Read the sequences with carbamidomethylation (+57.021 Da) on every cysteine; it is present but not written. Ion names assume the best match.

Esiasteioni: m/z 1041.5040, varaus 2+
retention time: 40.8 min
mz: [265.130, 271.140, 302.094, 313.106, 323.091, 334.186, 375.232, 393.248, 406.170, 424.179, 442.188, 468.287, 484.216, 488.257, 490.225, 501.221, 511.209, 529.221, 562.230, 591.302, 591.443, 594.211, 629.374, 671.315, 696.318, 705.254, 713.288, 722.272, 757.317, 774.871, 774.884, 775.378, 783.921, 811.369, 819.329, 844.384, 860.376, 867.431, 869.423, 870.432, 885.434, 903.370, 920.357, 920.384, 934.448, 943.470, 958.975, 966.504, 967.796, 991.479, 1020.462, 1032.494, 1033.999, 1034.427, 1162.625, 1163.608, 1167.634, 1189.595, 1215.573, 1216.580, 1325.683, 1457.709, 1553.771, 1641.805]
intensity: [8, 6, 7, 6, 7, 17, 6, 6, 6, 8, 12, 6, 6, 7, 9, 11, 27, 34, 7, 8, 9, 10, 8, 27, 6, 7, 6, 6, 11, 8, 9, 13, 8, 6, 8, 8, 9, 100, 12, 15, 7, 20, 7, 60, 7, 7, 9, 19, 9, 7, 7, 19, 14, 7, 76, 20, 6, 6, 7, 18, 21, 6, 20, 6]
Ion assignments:
671.315: y6
867.431: y8 +PV
966.504: y9 +V
1162.625: y11 +PV
1325.683: y12 +Y
1553.771: y14 +PM
442.188: b4
529.221: b5 +S
757.317: b7 +PM
920.384: b8 +Y
1215.573: b11 +PVV
774.884: b14^2 +PVH
958.975: b18^2
869.423: y16-18^2
424.179: b4-18
511.209: b5-18
903.370: b8-17
1032.494: prec-18^2
334.186: int(PVH)
393.248: int(PVVP)
629.374: int(PVVPVH)
Rank 1: TPQDSPMYPVVPVHLDGT[-18.0106]F
Match confidence: 45%
Alternatives: TPQDSPMYPVVPVHLD[-18.0106]GTF (45%)
Precursor neutral mass: 2080.993 Da

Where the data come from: Origin (species): Mus musculus. Sample details: material: spleen macrophages; health: beta-thalassemia; genotype: Hbbth3/+ (heterozygous beta1/beta2 globin deletion). Proteins were subjected to digestion with trypsin. The measurements were made on timsTOF Pro 2.